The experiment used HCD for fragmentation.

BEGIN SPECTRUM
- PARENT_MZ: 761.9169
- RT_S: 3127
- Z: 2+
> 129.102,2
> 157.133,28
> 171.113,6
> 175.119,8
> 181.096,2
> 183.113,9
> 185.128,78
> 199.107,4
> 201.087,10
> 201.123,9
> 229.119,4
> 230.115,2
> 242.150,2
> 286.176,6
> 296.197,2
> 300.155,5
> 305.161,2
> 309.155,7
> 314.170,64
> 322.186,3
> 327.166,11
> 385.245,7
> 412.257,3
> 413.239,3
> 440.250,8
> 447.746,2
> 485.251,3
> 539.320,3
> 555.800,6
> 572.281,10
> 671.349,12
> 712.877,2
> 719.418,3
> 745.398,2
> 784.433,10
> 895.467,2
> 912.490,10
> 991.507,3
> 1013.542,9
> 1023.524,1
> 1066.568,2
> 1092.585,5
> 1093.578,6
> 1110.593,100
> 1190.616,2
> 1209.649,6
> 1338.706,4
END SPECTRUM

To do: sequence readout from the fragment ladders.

The neutral mass of the precursor (m/z 761.9169, 2+) is 1521.819 Da.

Starting from water plus a proton (19.018), the y series reads from the C-terminus:
y1 175.119: +156.101 = R
y2 322.186: +147.067 = F
y3 485.251: +163.065 = Y
y4 572.281: +87.030 = S
y5 671.349: +99.068 = V
y6 784.433: +113.084 = L/I
y7 912.490: +128.057 = Q
y8 1013.542: +101.052 = T
y9 1110.593: +97.051 = P
y11 1338.706: +228.113 = a mass that would fit D + L/I, or E + V, or M + P
Taking the last y ion from MH+ leaves 184.12 = a mass that would fit A + L/I

b fragments, read from the N-terminus, starting with one proton (1.007):
b2 185.128: +184.121 = a mass that would fit A + L/I
b3 314.170: +129.042 = E
b4 413.239: +99.069 = V

Reading, N- to C-terminus: {184.121}EVPTQLVSYFR (unresolved stretches are given as masses). Read L as L or I.

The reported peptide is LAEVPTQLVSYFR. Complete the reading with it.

184.121: LA, 184.121 by calculation
Total: 1521.819 Da calculated, 1521.819 Da from the precursor.

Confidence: 99%
Explained peaks:
157.133 → a2
171.113 → internal-PT-CO
175.119 → y1
181.096 → internal-PT-H2O
185.128 → b2
199.107 → internal-PT
201.087 → internal-AE
201.123 → internal-EV-CO
229.119 → internal-EV
230.115 → internal-TQ
242.150 → internal-QL
286.176 → a3
300.155 → internal-AEV
305.161 → y2-NH3
309.155 → internal-PTQ-H2O
314.170 → b3
322.186 → y2
327.166 → internal-PTQ
385.245 → a4
413.239 → b4
440.250 → internal-PTQL
447.746 → y7-H2O^2+
485.251 → y3
539.320 → internal-PTQLV
555.800 → y9^2+
572.281 → y4
671.349 → y5
784.433 → y6
895.467 → y7-NH3
912.490 → y7
1013.542 → y8
1092.585 → y9-H2O
1093.578 → y9-H2O isotope
1110.593 → y9
1338.706 → y11